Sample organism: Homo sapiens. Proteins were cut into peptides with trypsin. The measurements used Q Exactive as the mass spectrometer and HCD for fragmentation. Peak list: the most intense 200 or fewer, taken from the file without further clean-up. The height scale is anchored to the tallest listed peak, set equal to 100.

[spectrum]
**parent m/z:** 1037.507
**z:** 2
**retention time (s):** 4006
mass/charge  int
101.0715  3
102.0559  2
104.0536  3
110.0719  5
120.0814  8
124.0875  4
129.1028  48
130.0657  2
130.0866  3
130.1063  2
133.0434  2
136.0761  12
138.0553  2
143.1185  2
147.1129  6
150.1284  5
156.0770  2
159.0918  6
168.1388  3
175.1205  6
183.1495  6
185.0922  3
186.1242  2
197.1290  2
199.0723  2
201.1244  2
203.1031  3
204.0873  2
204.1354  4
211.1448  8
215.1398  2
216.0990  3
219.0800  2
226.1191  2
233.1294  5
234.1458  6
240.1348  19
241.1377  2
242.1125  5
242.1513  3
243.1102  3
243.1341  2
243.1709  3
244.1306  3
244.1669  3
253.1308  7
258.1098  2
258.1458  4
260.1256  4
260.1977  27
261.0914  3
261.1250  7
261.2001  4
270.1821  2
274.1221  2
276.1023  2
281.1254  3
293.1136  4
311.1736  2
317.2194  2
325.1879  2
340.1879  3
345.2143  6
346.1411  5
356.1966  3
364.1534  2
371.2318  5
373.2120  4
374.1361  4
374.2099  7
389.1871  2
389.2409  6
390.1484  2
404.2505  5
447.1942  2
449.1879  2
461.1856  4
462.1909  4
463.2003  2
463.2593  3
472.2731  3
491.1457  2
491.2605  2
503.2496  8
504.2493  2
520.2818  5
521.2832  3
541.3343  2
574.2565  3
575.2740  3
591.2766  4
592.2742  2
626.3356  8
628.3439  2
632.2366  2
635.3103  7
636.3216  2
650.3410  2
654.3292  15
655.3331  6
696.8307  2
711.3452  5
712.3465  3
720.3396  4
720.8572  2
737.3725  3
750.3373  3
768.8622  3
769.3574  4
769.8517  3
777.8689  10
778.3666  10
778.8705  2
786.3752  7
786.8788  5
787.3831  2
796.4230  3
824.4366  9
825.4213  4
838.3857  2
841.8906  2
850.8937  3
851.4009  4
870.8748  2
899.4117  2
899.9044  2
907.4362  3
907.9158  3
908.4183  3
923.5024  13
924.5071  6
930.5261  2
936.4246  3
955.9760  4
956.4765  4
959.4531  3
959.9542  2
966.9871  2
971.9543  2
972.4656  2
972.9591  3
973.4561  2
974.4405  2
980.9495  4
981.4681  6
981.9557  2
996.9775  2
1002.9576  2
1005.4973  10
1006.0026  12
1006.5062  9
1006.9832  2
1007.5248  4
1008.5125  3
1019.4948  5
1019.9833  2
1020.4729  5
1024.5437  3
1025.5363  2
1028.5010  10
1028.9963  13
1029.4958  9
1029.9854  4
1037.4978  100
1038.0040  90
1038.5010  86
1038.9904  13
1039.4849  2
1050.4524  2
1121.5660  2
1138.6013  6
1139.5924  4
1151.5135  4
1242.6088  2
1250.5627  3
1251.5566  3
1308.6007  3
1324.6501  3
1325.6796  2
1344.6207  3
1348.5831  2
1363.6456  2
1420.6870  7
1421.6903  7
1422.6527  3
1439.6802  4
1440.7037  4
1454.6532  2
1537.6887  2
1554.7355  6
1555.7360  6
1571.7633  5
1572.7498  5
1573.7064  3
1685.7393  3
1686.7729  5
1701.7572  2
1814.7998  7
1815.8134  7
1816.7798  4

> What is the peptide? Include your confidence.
{"YPIEHGIITNWDDMEKI": "99%"}

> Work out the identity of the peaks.
imm(E): 102.06
imm(M): 104.05
imm(H): 110.07
imm(Y): 136.08
imm(W): 159.09
int(PI-CO): 183.15
int(IT-H2O): 197.13
int(PI): 211.14
int(IT): 215.14
int(TN): 216.10
a(2): 233.13
int(EK-H2O): 240.13
int(EK-H2O) iso1: 241.14
b(2)-H2O: 243.11
int(IE): 243.13
y(2)-NH3: 243.17
int(EK): 258.15
y(2): 260.20
int(ME): 261.09
b(2): 261.13
y(2) iso1: 261.20
int(PIE): 340.19
b(3)-H2O: 356.20
y(3)-H2O: 371.23
b(3): 374.21
int(MEK): 389.19
y(3): 389.24
int(DDME): 491.15
b(4): 503.25
b(4) iso1: 504.25
y(4): 520.28
y(4) iso1: 521.28
y(5): 635.31
b(11)-NH3++: 654.33
b(12)-H2O++: 711.35
b(12)++: 720.34
y(6): 750.34
b(13)-H2O++: 768.86
b(13)-NH3++: 769.36
b(13)++: 777.87
b(13)++ iso1: 778.37
b(13)++ iso2: 778.87
y(13)++: 786.38
y(13)++ iso1: 786.88
y(13)++ iso2: 787.38
y(14)-H2O++: 841.89
y(14)++: 850.89
y(14)++ iso1: 851.40
b(15)-NH3++: 899.41
y(15)++: 907.44
b(15)++: 907.92
b(15)++ iso1: 908.42
b(8): 923.50
b(8) iso1: 924.51
y(7): 936.42
y(16)++: 955.98
y(16)++ iso1: 956.48
b(16)++: 971.95
b(9): 1024.54
prec-H2O++: 1028.50
prec-H2O++ iso1: 1029.00
prec-H2O++ iso2: 1029.50
y(8): 1050.45
b(10)-NH3: 1121.57
b(10): 1138.60
y(9): 1151.51
b(11): 1324.65
b(12)-NH3: 1422.65
b(12): 1439.68
b(13)-NH3: 1537.69
b(13): 1554.74
b(13) iso1: 1555.74
y(13): 1571.76
b(14): 1685.74
b(15): 1814.80
b(15) iso1: 1815.81